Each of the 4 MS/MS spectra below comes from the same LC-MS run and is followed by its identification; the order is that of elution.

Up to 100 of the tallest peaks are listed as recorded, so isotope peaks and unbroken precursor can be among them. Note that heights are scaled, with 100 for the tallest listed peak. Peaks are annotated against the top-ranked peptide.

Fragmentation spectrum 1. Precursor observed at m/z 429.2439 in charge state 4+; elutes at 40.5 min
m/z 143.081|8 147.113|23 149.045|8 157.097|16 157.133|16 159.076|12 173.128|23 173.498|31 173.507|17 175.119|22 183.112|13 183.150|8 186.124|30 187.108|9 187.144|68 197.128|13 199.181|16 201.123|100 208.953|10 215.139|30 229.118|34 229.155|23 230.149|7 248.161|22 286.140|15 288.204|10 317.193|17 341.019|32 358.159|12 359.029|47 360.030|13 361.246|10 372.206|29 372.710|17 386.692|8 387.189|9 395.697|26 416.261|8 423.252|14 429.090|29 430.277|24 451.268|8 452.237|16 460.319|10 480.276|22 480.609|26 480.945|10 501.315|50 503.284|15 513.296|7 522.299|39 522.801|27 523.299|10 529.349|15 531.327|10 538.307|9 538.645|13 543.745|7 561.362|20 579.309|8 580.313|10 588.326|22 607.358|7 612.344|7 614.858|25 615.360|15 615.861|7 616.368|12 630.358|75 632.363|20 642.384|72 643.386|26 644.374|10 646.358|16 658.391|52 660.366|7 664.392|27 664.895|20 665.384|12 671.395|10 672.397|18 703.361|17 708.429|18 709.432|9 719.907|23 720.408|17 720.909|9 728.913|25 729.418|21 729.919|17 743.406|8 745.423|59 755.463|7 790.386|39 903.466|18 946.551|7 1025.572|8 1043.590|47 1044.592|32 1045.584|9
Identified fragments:
147.113  y1
248.161  y2
361.246  y3
460.319  y4
561.362  y5
708.429  y6
423.252  y7++
1043.590  y9
522.299  y9++
614.858  y11++
664.392  y12++
728.913  y13++
538.307  y15+++
159.076  b2
387.189  b4
1025.572  y9-H2O
513.296  y9-H2O++
719.907  y13-H2O++
230.149  a3
522.801  y9++ isotope
523.299  y9++ 2nd isotope
538.645  y15+++ isotope
615.360  y11++ isotope
615.861  y11++ 2nd isotope
664.895  y12++ isotope
709.432  y6 isotope
720.408  y13-H2O++ isotope
720.909  y13-H2O++ 2nd isotope
729.418  y13++ isotope
729.919  y13++ 2nd isotope
1044.592  y9 isotope
Peptide call: TGVEVGKPTHFTVLTK
Confidence in the match: 99%
Calculated monoisotopic mass: 1712.9461 Da; Mass error: +0.2 ppm; Stretches of unproven order: G6-K7, P8-T9

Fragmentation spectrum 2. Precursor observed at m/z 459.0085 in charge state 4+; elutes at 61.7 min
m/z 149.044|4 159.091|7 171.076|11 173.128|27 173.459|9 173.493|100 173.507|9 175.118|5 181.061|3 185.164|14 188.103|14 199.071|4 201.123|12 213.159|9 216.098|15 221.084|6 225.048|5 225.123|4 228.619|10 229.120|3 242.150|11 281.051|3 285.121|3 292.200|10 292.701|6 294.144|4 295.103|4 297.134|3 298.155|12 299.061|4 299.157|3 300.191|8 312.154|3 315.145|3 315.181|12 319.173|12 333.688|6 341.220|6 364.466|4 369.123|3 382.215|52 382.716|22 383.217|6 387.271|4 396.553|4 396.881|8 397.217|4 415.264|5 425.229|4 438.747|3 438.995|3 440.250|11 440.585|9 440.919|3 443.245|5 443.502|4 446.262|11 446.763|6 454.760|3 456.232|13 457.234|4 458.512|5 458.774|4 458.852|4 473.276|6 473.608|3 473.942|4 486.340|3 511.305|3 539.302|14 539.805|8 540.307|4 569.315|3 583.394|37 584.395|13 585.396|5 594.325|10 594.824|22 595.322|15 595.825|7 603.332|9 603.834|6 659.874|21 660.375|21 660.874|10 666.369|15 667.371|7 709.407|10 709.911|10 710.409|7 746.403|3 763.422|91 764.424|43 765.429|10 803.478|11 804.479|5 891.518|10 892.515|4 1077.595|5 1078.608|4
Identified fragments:
175.118  y1
319.173  y3
456.232  y4
228.619  y4++
569.315  y5
666.369  y6
333.688  y6++
763.422  y7
382.215  y7++
891.518  y8
446.262  y8++
1077.595  y9
539.302  y9++
603.332  y10++
659.874  y11++
440.250  y11+++
709.407  y12++
473.276  y12+++
216.098  b2
594.325  y10-H2O++
594.824  y10-NH3++
199.071  b2-NH3
285.121  b3-H2O
188.103  a2
173.128  internal SL-CO
185.164  internal LV-CO
201.123  internal SL
213.159  internal LV
242.150  internal LQ
300.191  internal SLV
315.145  internal QW
315.181  internal WK
341.220  internal VLQ
159.091  W immonium
229.120  y4++ isotope
382.716  y7++ isotope
383.217  y7++ 2nd isotope
440.585  y11+++ isotope
440.919  y11+++ 2nd isotope
446.763  y8++ isotope
457.234  y4 isotope
473.608  y12+++ isotope
473.942  y12+++ 2nd isotope
539.805  y9++ isotope
540.307  y9++ 2nd isotope
595.322  y10-NH3++ isotope
595.825  y10-NH3++ 2nd isotope
603.834  y10++ isotope
660.375  y11++ isotope
660.874  y11++ 2nd isotope
667.371  y6 isotope
709.911  y12++ isotope
710.409  y12++ 2nd isotope
764.424  y7 isotope
765.429  y7 2nd isotope
892.515  y8 isotope
1078.608  y9 isotope
Peptide call: NTSLVLQWKPPIHSGR
Confidence in the match: 99%
Calculated monoisotopic mass: 1832.0057 Da; Mass error: -0.4 ppm; Stretches of unproven order: N1-T2, S3-L4, S14-G15

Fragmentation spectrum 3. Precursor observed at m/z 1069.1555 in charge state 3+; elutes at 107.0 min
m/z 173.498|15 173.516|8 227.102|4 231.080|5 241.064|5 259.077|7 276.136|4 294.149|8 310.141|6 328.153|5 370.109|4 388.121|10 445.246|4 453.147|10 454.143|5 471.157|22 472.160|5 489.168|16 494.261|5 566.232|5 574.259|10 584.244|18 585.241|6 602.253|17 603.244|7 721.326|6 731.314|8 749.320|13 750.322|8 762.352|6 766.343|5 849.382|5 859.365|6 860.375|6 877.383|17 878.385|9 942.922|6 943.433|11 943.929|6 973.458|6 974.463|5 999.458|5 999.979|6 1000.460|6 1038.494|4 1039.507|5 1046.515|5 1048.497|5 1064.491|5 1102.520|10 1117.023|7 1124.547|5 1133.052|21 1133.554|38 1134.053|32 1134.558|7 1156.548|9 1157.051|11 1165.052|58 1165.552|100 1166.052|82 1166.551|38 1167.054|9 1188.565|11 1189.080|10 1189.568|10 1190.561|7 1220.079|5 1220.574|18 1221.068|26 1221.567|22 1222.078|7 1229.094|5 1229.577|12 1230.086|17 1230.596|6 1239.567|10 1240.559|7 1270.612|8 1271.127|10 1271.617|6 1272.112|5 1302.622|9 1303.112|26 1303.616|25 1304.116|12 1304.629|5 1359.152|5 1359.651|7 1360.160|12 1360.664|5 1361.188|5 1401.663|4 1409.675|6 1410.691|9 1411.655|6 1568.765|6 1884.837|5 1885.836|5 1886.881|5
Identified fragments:
294.149  y2
494.261  y4
973.458  y8
1102.520  y9
1239.567  y10
1409.675  y12
1884.837  y17
942.922  y17++
999.458  y18++
1165.052  y21++
1229.094  y22++
1302.622  y23++
1359.152  y24++
259.077  b2
388.121  b3
489.168  b4
602.253  b5
749.320  b6
877.383  b7
1117.023  b20++
1064.491  y19-NH3++
1133.052  y21-CH4SO++
1156.548  y21-NH3++
1220.079  y22-H2O++
1220.574  y22-NH3++
1270.612  y23-CH4SO++
241.064  b2-H2O
370.109  b3-H2O
471.157  b4-H2O
584.244  b5-H2O
731.314  b6-H2O
859.365  b7-H2O
231.080  a2
574.259  a5
721.326  a6
849.382  a7
227.102  internal PE
276.136  internal FQ
310.141  internal PET-H2O
328.153  internal PET
445.246  internal PSFI
472.160  b4-H2O isotope
750.322  b6 isotope
860.375  b7-H2O isotope
878.385  b7 isotope
974.463  y8 isotope
1133.554  y21-CH4SO++ isotope
1134.053  y21-CH4SO++ 2nd isotope
1134.558  y21-CH4SO++ 3rd isotope
1157.051  y21-NH3++ isotope
1165.552  y21++ isotope
1166.052  y21++ 2nd isotope
1166.551  y21++ 3rd isotope
1221.068  y22-NH3++ isotope
1221.567  y22-NH3++ 2nd isotope
1222.078  y22-NH3++ 3rd isotope
1240.559  y10 isotope
1359.651  y24++ isotope
1360.160  y24++ 2nd isotope
1360.664  y24++ 3rd isotope
1885.836  y17 isotope
Peptide call: C[Carboxymethyl]PETLFQPSFIGMESAGIHETTYNSIM[Oxidation]K
Confidence in the match: 99%
Calculated monoisotopic mass: 3204.4454 Da; Mass error: -0.2 ppm; Stretches of unproven order: C1-P2, P8-F10, G12-A16, G17-I18, T21-N24, S25-I26, M27-K28

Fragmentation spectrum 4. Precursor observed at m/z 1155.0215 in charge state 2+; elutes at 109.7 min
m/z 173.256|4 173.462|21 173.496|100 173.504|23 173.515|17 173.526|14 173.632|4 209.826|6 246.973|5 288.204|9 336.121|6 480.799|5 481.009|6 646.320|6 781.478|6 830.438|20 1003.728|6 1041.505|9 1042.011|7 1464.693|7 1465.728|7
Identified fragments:
288.204  y2
646.320  y5
830.438  y7
1464.693  y13
336.121  b3
Peptide call: GYDQFAYDGADYLALNEDLR
Confidence in the match: 90%
Calculated monoisotopic mass: 2308.0284 Da; Mass error: +0.0 ppm; From protein: MHC class I antigen (SLA-1, A0A3G5MUN2); Stretches of unproven order: G1-D3, Q4-Y7, D8-L13, A14-L15, N16-D18, L19-R20

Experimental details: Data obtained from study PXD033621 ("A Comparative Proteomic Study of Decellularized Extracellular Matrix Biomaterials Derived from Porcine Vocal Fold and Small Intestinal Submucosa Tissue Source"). The sample was prepared from Sus scrofa. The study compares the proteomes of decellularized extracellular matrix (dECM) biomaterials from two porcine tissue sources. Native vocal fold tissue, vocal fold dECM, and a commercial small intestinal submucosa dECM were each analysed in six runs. Recorded for this sample: material: vocal fold; treatment: decellularized. enzyme=trypsin. These spectra were measured on Orbitrap Fusion.